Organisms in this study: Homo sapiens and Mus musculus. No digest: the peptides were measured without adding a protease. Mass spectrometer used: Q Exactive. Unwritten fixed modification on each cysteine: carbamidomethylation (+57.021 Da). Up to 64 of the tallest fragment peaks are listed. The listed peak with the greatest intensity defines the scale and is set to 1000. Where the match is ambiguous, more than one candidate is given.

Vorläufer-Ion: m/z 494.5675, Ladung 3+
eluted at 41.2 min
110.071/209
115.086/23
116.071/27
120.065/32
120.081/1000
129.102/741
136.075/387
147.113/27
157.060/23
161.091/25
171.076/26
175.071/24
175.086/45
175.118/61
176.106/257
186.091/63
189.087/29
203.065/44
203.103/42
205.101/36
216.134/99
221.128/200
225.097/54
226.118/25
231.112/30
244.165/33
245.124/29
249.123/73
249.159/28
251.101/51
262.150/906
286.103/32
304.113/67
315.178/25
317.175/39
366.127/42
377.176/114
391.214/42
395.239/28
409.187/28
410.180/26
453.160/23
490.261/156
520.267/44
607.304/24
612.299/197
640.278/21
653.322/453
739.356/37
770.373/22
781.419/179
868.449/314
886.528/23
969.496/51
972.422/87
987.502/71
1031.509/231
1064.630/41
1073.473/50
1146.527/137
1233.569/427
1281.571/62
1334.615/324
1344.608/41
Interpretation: FTSDYSKYLDSR (99%)
Elemental formula: C66H96N16O23
Calculated monoisotopic mass: 1480.6834 Da
Precursor mass error: -1.9 ppm
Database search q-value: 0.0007
Residues whose order the peaks leave open: none
Identified fragments:
y1 175.118
y2 262.150
y3 377.176
y4 490.261
y5 653.322
y6 781.419
y6^2 391.214
y7 868.449
y8 1031.509
y9 1146.527
y10 1233.569
y11 1334.615
b2 249.123
y2-17 245.124
b2-18 231.112
a2 221.128
internal-TS-28 161.091
internal-TS-18 171.076
internal-SD-28 175.071
internal-TS 189.087
internal-SD 203.065
internal-SK 216.134
internal-YS 251.101
internal-TSD-18 286.103
internal-TSD 304.113
internal-SDY 366.127
internal-SDYS 453.160
F immonium 120.081
Y immonium 136.075